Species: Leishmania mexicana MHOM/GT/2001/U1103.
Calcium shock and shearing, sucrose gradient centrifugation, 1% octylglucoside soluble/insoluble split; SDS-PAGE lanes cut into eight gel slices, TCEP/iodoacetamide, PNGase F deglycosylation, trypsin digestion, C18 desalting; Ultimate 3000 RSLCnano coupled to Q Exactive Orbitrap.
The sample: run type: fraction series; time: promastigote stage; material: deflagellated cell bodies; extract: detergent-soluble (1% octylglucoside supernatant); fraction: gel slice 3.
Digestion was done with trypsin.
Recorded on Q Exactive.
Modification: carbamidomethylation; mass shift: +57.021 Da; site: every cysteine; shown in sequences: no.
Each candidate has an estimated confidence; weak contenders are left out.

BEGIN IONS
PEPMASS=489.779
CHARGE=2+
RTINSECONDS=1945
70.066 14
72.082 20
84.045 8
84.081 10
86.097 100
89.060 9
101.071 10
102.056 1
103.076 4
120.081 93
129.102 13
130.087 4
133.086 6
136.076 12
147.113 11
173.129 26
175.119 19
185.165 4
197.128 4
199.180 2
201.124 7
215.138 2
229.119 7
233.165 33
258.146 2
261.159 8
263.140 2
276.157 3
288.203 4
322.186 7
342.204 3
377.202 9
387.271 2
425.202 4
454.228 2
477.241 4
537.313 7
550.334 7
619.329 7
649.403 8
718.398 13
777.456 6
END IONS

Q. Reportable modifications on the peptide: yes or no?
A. Nope.

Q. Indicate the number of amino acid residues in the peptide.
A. 8 residues long.

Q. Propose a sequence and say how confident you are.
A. FLVELTEK
Probability correct: 98%

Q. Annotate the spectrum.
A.
m/z 72.082: V immonium
m/z 84.045: E-H2O immonium
m/z 84.081: K-NH3 immonium
m/z 86.097: L/I immonium
m/z 102.056: E immonium
m/z 120.081: F immonium
m/z 129.102: y1-H2O
m/z 130.087: y1-NH3
m/z 147.113: y1
m/z 197.128: LT-H2O internal
m/z 215.138: LT internal
m/z 229.119: VE internal
m/z 233.165: a2
m/z 258.146: y2-H2O
m/z 261.159: b2
m/z 276.157: y2
m/z 342.204: LVE internal
m/z 377.202: y3
m/z 619.329: y5
m/z 718.398: y6
Further peaks fit a co-eluting peptide: SLQVYVLR [z=2] - y1 175.119, b2 201.124, y2 288.203, y3 387.271, y4 550.334, y5 649.403, y6 777.456